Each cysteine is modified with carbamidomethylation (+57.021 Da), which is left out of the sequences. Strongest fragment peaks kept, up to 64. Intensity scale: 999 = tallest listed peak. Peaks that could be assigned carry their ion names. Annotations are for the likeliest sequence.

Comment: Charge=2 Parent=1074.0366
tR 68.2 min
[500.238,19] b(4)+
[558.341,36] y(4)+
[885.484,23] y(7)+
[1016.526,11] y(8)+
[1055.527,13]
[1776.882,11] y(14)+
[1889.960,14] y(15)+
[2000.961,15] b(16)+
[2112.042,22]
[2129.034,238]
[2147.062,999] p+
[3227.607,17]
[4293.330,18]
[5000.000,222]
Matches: {"QELEYFALHMPTEPWKK": "high, 90%"}
Modifications: none
Theoretical neutral mass: 2146.0557 Da
Error: +1.3 ppm
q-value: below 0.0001
Stretches of unproven order: Q1-E2, Y5-H9, P11-E13, P14-K16

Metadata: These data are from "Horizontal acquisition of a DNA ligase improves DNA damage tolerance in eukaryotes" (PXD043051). Sample source (organism): Adineta vaga. Experimental condition: material: whole animal soluble protein extract. Proteins were digested with trypsin. Instrument = timsTOF Pro.